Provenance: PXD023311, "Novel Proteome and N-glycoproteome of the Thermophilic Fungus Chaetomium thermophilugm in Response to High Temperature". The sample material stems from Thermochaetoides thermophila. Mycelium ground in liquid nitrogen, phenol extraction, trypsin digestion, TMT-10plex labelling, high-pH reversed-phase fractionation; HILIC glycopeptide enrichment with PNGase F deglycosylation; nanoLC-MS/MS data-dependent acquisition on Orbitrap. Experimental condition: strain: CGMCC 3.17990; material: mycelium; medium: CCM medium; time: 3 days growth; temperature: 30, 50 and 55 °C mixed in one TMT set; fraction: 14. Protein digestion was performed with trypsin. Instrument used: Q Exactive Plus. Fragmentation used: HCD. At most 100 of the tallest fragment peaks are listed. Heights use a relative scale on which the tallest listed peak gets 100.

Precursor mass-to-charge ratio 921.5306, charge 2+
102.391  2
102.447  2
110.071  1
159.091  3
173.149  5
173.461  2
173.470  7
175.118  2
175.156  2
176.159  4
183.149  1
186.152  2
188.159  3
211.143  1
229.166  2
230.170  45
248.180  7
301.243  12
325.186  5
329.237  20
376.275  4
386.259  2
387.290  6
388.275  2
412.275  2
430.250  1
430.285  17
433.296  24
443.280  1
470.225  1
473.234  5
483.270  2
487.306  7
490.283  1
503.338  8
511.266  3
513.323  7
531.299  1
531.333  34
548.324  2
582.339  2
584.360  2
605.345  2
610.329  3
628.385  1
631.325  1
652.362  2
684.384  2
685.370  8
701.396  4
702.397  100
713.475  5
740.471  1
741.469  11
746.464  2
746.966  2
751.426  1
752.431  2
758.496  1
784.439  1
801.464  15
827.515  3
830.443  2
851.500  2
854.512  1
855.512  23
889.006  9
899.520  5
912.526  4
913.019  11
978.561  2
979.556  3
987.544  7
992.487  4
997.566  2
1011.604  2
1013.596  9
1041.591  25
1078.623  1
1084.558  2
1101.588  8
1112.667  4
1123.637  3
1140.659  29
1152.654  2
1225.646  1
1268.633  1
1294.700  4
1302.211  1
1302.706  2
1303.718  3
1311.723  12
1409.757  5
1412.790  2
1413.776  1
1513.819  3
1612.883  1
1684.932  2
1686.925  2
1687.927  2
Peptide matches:
* [TMT6plex]-VTTPINWVPGD[Carbamidomethyl]K[TMT6plex] (prob. 0.90)
Chemical formula: C79[13C]8H138N18[15N]2O23; Calculated monoisotopic mass: 1841.0453 Da; Precursor mass error: +0.7 ppm; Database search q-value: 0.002; Neutral mass: 1841.047 Da; Order taken from the database: none
Annotation:
- y1 +K[TMT6plex], 376.275
- y2 +D[Carbamidomethyl], 548.324
- y3 +G, 605.345
- y4 +P, 702.397
- y5 +V, 801.464
- y6 +W, 987.544
- y7 +N, 1101.588
- y9 +PI, 1311.723
- y11 +TT, 1513.819
- b1 +[TMT6plex]-V, 329.237
- b2 +T, 430.285
- b3 +T, 531.333
- b4 +P, 628.385
- b5 +I, 741.469
- b6 +N, 855.512
- b7 +W, 1041.591
- b8 +V, 1140.659
- y2-NH3, 531.299
- y4-H2O, 684.384
- y4-NH3, 685.370
- y5-NH3, 784.439
- y7-NH3, 1084.558
- y9-NH3, 1294.700
- b2-H2O, 412.275
- b3-H2O, 513.323
- b8-NH3, 1123.637
- a1, 301.243
- a3, 503.338
- a5, 713.475
- a6, 827.515
- a7, 1013.596
- a8, 1112.667
- precursor-H2O++, 912.526
- precursor-NH3++, 913.019
- PI-CO internal, 183.149
- PI internal, 211.143
- PIN internal, 325.186
- PINW internal, 511.266
- imm(W), 159.091
- intact tag, 230.170